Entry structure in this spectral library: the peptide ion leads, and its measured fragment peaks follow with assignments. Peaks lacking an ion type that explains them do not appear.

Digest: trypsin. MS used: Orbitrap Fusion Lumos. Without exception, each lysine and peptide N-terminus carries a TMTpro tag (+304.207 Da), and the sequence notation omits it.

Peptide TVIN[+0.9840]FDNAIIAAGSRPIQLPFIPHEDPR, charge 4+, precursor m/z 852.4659
272.17 <100> <y2>
618.41 <30> <b3>
479.19 <21> <internal PHED>
1057.57 <19> <y19^2+>
505.33 <16> <b2>
750.35 <16> <y6>
733.44 <16> <b4>
1001.03 <13> <y18^2+>
1180.61 <13> <b8>
995.53 <11> <b6>
1094.61 <8> <b18^2+ iso1>
1272.71 <8> <b21^2+>
1107.56 <7> <y9>
880.51 <7> <b5>
1150.64 <7> <b19^2+>
965.51 <6> <y17^2+>
378.13 <6> <internal N[+0.9840]FD>
406.26 <6> <b1>
1329.25 <6> <b22^2+>
175.12 <5> <y1>
1094.11 <5> <b18^2+>
492.17 <5> <internal N[+0.9840]FDN>
1114.12 <4> <y20^2+>
235.12 <4> <internal PH>
1109.58 <4> <b7>
382.14 <3> <internal HED>
245.13 <3> <internal PF>
930.00 <3> <y16^2+>
1293.70 <3> <b9>
120.08 <3> <imm. F>
301.11 <2> <internal DNA>
255.14 <2> <y2-NH3>
217.13 <2> <internal PF-CO>
375.68 <2> <y6^2+>
254.16 <2> <y2-H2O>
Assignment confidence: 99%

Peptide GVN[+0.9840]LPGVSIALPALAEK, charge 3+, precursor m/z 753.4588
689.41 <100> <b4>
932.57 <48> <y6>
651.40 <30> <y3>
843.49 <30> <b6>
576.33 <29> <b3>
451.32 <27> <y1>
580.36 <26> <y2>
1011.58 <25> <b8-H2O>
764.48 <14> <y4>
466.79 <13> <y6^2+>
282.18 <12> <internal ALP>
1029.59 <11> <b8>
942.56 <10> <b7>
169.10 <9> <internal PA>
835.52 <7> <y5>
341.18 <7> <internal PGVS>
1213.71 <6> <b10>
914.56 <5> <y6-H2O>
254.15 <5> <internal PGV>
353.22 <5> <internal ALPA>
1326.80 <4> <b11>
305.21 <4> <intact tag>
1045.65 <4> <y7>
457.79 <4> <y6-H2O^2+>
272.16 <4> <internal SIA>
1142.67 <3> <b9>
661.42 <3> <a4>
141.10 <3> <internal PA-CO>
395.27 <3> <internal IALP>
201.12 <3> <internal SI>
1124.67 <3> <b9-H2O>
Assignment confidence: 95%

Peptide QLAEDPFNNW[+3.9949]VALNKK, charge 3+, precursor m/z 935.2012
861.46 <100> <b5>
433.27 <34> <b1>
1181.79 <32> <y5>
451.32 <23> <y1>
617.39 <21> <b3>
746.43 <21> <b4>
546.36 <19> <b2>
997.66 <18> <y3>
972.07 <16> <y11^2+>
1110.74 <14> <y4>
591.40 <14> <y5^2+>
305.21 <13> <intact tag>
929.53 <12> <parent-NH3^3+>
1280.85 <11> <y6>
883.62 <11> <y2>
1105.58 <10> <b7>
473.21 <9> <internal PFNN>
555.88 <9> <y4^2+>
1219.63 <8> <b8>
359.17 <7> <internal PFN>
499.33 <7> <y3^2+>
1333.67 <7> <b9>
405.28 <6> <a1>
518.36 <5> <a2>
663.28 <4> <internal PFNNW[+3.9949]>
1177.64 <4> <y15-NH3^2+>
419.17 <4> <internal NNW[+3.9949]>
640.93 <4> <y6^2+>
718.44 <4> <a4>
1622.82 <4> <b11>
229.09 <4> <internal NN>
1077.58 <3> <a7>
843.46 <3> <b5-H2O>
Assignment confidence: 90%

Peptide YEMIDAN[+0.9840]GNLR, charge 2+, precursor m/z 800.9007
459.27 <100> <y4>
645.33 <57> <y6>
956.47 <17> <b5>
728.36 <16> <b3>
1142.53 <14> <b7>
468.28 <11> <b1>
574.29 <11> <y5>
305.21 <10> <intact tag>
597.32 <9> <b2>
288.20 <6> <y2>
1133.52 <6> <y10>
1027.51 <5> <b6>
Assignment confidence: 99%

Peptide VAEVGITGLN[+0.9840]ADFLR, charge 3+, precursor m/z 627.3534
760.45 <100> <b5>
736.36 <70> <y6>
604.36 <69> <b3>
621.34 <31> <y5>
906.47 <29> <y8>
703.43 <27> <b4>
435.27 <23> <y3>
475.32 <21> <b2>
1007.52 <18> <y9>
404.28 <15> <b1>
305.21 <13> <intact tag>
175.12 <10> <y1>
576.37 <9> <a3>
550.30 <7> <y4>
Assignment confidence: 99%